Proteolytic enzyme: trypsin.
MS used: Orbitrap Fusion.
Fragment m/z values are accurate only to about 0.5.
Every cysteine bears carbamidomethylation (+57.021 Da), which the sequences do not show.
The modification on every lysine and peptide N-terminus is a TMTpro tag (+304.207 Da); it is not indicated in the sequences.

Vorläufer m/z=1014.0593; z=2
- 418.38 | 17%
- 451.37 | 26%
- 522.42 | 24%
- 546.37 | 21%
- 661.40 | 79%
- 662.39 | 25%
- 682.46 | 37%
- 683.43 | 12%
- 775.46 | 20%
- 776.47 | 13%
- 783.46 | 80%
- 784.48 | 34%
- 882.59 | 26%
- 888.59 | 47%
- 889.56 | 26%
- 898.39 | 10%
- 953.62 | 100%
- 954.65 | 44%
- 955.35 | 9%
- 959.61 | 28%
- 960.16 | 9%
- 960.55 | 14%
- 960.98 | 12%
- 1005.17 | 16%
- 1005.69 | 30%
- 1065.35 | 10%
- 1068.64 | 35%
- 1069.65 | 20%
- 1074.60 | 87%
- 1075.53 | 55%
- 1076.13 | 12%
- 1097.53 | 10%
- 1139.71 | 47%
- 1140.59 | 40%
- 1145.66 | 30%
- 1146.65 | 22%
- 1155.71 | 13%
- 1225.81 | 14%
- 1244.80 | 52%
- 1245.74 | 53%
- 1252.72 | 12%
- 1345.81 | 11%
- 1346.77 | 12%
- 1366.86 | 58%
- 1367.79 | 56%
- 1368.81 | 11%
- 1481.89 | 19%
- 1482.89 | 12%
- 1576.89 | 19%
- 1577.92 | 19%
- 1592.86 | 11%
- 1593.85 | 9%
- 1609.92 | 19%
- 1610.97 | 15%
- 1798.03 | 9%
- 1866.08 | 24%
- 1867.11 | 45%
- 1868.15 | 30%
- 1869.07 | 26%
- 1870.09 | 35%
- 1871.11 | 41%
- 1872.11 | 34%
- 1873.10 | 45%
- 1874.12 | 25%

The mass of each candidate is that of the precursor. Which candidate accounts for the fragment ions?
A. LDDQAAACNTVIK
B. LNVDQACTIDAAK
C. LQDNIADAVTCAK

The answer is C.

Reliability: confident, 99%
Ions assigned: b1 418.38, y1 451.37, y2 522.42, b2 546.37, b3 661.40, b3+i 662.39, y3 682.46, y3+i 683.43, b4 775.46, b4+i 776.47, y4 783.46, y4+i 784.48, y5 882.59, b5 888.59, b5+i 889.56, y6 953.62, y6+i 954.65, b6 959.61, precursor-H2O²⁺ 1005.17, y7 1068.64, y7+i 1069.65, b7 1074.60, b7+i 1075.53, y8 1139.71, y8+i 1140.59, b8 1145.66, b8+i 1146.65, b9 1244.80, y9 1252.72, b10 1345.81, y10 1366.86, y10+i 1367.79, y11 1481.89, y11+i 1482.89, b12 1576.89, b12+i 1577.92, y12-NH3 1592.86, y12-NH3+i 1593.85, y12 1609.92, y12+i 1610.97